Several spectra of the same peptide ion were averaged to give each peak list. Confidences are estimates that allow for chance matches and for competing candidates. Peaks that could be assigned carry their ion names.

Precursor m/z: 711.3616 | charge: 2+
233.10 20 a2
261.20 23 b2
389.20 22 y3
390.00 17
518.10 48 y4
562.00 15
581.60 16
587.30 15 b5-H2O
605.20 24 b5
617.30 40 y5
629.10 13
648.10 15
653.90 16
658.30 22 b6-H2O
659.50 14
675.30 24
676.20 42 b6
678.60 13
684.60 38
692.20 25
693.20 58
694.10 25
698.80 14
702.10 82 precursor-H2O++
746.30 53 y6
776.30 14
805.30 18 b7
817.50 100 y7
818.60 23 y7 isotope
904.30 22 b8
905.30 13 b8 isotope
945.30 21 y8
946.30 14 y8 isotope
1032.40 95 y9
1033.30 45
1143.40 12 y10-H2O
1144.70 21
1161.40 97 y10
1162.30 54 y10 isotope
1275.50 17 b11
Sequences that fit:
#1 FLESQAEVEELK (99%)
Formula: C63H100N14O23 | Theoretical neutral mass: 1420.7086 Da | Matched intensity: 70% | From protein: Tuberous sclerosis 1 protein homolog (tsc1, Q09778) | Species: Schizosaccharomyces pombe

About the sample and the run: Organism of origin: Schizosaccharomyces pombe. Ion dissociation was performed by CID. Fragment m/z values are accurate only to about 0.5.